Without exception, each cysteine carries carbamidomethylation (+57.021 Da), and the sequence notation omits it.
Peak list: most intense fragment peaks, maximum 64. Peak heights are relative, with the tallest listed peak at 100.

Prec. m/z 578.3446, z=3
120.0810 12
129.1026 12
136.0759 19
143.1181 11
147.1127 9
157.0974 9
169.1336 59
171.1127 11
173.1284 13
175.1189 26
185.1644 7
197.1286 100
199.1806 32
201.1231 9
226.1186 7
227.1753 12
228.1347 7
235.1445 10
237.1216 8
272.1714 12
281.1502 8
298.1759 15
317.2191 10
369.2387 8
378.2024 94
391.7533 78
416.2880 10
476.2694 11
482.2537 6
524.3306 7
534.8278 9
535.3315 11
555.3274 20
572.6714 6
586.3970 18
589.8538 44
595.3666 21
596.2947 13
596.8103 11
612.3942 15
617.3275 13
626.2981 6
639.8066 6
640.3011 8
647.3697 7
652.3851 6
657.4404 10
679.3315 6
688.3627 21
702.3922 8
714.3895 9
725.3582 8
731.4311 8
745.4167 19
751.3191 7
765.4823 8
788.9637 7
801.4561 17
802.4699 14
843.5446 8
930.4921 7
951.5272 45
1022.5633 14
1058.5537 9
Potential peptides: {"ILGRDPIADAVALRPR": 0.99}
PTMs: none | Molecular formula: C76H133N25O21 | Organism: Frankia alni | Precursor neutral mass: 1732.012 Da
Fragment matches:
175.1189 y1
272.1714 y2
612.3942 y5
391.7533 y7 2+
589.8538 y11 2+
647.3697 y12 2+
227.1753 b2
555.3274 b5
951.5272 b9
476.2694 b9 2+
1022.5633 b10
731.4311 b14 2+
524.3306 y4-NH3
595.3666 y5-NH3
745.4167 y14-NH3 2+
199.1806 a2
572.6714 prec-NH3 3+

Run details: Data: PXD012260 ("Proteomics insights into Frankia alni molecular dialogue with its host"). The analysed material came from Frankia alni ACN14a. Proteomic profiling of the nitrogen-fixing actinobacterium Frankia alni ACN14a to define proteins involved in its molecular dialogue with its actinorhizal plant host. The sample: strain: ACN14a. Peptides were produced with trypsin as the protease. Mass spectrometer used: Q Exactive.